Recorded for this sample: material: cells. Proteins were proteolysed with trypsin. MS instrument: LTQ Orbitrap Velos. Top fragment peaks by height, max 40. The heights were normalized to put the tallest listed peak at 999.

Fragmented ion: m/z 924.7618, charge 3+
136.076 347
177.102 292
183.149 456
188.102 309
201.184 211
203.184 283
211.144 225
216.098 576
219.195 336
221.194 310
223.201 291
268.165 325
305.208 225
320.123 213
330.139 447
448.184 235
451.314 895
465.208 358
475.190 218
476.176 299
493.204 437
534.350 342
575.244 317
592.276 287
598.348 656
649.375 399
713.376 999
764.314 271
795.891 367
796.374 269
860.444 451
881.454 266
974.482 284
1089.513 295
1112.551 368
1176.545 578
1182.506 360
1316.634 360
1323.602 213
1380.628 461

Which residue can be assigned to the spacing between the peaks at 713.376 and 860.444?
The peaks are 147.068 apart, matching phenylalanine (F) with residue mass 147.068.

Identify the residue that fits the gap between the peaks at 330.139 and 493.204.
The gap amounts to 163.065; the matching residue is tyrosine (Y) at residue mass 163.063.

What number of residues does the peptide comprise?
The peptide has 23 residues.

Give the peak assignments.
136.076 is imm Y, 183.149 is int. PL-CO, 188.102 is a(2), 211.144 is int. PL, 216.098 is b(2), 268.165 is int. PLG, 320.123 is int. GFD, 330.139 is b(4), 451.314 is y(1), 465.208 is a(5), 475.190 is b(5)-H2O, 476.176 is b(5)-NH3, 493.204 is b(5), 534.350 is y(2)-CH4SO, 575.244 is b(6)-NH3, 592.276 is b(6), 598.348 is y(2), 649.375 is y(3)-CH4SO, 713.376 is y(3), 764.314 is b(8), 795.891 is y(11)++, 860.444 is y(4), 974.482 is y(5), 1089.513 is y(6), 1112.551 is y(7)-CH4SO, 1176.545 is y(7), 1182.506 is b(12), 1316.634 is y(9)-CH4SO, 1323.602 is y(8), 1380.628 is y(9)

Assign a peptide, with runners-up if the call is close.
NTGGYVGDVGFDPLGFSDNFDM(ox)K(itraq8)
Posterior probability: 99%

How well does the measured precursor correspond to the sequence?
Theoretical m/z 924.7637; mass error -2.0 ppm.

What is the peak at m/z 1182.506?
The ion b(12) gives the peak at m/z 1182.506; it corresponds to the first 12 residues (NTGGYVGDVGFD), charge 1+.